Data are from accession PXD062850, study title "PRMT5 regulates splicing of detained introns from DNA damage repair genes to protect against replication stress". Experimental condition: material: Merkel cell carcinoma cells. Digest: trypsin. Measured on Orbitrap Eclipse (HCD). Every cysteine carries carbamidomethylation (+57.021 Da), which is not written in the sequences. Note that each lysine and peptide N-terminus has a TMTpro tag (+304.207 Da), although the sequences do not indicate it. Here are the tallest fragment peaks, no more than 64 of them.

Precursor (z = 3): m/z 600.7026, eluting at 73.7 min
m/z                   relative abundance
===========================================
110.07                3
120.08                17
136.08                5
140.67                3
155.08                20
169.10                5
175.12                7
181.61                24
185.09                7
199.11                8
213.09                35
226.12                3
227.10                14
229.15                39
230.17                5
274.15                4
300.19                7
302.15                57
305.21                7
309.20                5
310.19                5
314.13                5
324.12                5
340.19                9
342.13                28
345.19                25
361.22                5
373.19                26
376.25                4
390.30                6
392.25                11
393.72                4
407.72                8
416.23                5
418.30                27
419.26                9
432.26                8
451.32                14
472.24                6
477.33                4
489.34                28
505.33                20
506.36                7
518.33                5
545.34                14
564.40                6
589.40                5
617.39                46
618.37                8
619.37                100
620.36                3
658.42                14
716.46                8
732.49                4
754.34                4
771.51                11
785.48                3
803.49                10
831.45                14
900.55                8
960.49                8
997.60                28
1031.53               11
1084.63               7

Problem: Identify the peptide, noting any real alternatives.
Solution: {"LAQVSPELLLASVR": "very strong"}

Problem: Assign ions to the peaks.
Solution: {"617.39": "b3", "489.34": "b2", "997.60": "y9", "418.30": "b1", "545.34": "y5", "658.42": "y6", "771.51": "y7", "803.49": "b5", "340.19": "internal PEL", "716.46": "b4", "900.55": "b6", "432.26": "y4", "305.21": "whole tag", "175.12": "y1", "1084.63": "y10", "390.30": "a1", "314.13": "internal SPE", "361.22": "y3", "589.40": "a3", "785.48": "b5-H2O"}

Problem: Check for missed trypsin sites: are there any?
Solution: No missed sites.